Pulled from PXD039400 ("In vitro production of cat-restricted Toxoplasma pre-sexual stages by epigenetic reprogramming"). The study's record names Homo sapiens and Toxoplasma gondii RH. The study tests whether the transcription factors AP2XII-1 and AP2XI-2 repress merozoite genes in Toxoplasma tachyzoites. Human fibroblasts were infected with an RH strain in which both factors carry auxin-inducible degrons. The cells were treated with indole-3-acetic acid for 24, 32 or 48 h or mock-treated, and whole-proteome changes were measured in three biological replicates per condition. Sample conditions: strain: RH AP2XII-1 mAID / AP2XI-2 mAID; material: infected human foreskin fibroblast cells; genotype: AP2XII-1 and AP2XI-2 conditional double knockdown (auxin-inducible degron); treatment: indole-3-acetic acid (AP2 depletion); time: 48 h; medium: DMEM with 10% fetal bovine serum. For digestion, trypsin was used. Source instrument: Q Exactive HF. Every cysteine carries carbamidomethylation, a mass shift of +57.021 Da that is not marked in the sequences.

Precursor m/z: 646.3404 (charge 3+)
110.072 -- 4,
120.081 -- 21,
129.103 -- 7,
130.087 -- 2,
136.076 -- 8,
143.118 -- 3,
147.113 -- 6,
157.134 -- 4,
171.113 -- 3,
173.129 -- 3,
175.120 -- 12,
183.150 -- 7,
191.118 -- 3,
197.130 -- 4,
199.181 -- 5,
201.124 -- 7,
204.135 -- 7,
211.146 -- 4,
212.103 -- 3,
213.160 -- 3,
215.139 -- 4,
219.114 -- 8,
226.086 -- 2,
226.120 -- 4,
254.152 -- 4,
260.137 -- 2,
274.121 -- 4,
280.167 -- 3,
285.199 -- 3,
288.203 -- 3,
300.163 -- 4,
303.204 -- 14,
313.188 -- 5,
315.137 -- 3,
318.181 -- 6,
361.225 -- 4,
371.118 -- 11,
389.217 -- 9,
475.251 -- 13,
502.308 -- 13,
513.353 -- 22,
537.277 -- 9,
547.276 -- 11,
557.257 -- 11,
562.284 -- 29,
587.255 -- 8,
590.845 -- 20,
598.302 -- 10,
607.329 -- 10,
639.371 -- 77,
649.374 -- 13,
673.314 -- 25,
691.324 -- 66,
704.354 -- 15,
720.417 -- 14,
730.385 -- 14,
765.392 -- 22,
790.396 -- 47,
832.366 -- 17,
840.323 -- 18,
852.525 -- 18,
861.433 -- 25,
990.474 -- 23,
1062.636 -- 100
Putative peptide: FALGIFAINEAVESGDVGK
ID confidence: almost certain
PTMs: none; Share of listed intensity explained: 41%; Bond coverage: 14 of 18; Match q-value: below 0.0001; Measured neutral mass: 1935.999 Da
What each peak is:
mz,ion
120.081,imm(F)
129.103,y1-H2O
130.087,y1-NH3
147.113,y1
191.118,a2
204.135,y2
219.114,b2
303.204,y3
318.181,internal GIF
361.225,a4
389.217,b4
475.251,y5
502.308,b5
562.284,y6
649.374,b6
673.314,y7-H2O
691.324,y7
720.417,b7
790.396,y8
861.433,y9
990.474,y10